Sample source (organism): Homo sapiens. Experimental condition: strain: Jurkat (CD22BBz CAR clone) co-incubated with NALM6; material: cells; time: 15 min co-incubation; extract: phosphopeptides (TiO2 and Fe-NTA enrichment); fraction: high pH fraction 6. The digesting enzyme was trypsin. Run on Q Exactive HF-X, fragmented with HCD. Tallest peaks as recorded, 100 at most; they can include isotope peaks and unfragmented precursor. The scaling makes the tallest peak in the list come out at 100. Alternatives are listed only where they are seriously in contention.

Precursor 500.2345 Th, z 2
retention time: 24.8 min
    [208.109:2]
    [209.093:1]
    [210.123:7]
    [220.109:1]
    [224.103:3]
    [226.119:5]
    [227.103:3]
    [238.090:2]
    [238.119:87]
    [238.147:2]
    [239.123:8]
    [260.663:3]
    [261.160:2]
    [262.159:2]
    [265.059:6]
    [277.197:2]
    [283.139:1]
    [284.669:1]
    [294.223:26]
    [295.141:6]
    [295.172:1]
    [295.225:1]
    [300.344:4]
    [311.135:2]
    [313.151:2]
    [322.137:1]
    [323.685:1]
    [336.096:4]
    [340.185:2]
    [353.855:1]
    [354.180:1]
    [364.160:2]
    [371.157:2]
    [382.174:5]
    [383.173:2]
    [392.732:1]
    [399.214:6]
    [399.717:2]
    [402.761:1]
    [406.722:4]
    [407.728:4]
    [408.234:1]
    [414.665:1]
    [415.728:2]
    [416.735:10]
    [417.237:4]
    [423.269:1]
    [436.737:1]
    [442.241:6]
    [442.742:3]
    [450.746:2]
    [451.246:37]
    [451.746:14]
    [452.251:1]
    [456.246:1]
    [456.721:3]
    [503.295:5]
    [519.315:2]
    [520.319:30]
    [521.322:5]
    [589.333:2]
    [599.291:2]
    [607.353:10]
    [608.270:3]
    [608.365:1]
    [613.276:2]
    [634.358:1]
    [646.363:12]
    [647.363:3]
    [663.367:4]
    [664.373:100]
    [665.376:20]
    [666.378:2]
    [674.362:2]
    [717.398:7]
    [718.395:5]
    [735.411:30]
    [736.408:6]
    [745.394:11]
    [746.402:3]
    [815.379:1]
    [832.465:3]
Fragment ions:
mz,ion
294.223,y2 +LR[+6.0201]
423.269,y3 +E
520.319,y4 +P
260.663,y4++
607.353,y5 +S
664.373,y6 +G
735.411,y7 +A
832.465,y8 +P
416.735,y8++
265.059,b2 +S[+79.9663]P
336.096,b3 +A
277.197,y2-NH3
503.295,y4-NH3
295.172,y5-H2O++
646.363,y6-H2O
323.685,y6-H2O++
717.398,y7-H2O
407.728,y8-H2O++
238.119,b3-H3PO4
295.141,b4-H3PO4
382.174,b5-H3PO4
608.270,b7-H3PO4
451.246,parent-H3PO4++
209.093,int. PE-H2O
226.119,int. PAG
227.103,int. PE
313.151,int. PAGS
340.185,int. PEL
371.157,int. GSPE
239.123,b3-H3PO4 M+1
295.225,y2 M+1
417.237,y8++ M+1
451.746,parent-H3PO4++ M+1
452.251,parent-H3PO4++ M+2
521.322,y4 M+1
647.363,y6-H2O M+1
665.376,y6 M+1
666.378,y6 M+2
736.408,y7 M+1
Top hit: S[+79.9663]PAGSPELR[+6.0201]
P(correct): 0.99
Chemical formula: C32[13C]6H65N12O17P
Share of listed intensity explained: 81%
Cleavages seen: 7 of 8
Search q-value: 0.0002
Source protein: Chromosome alignment-maintaining phosphoprotein 1 (CHAMP1, Q96JM3)
Taxon: Homo sapiens
Precursor neutral mass: 998.454 Da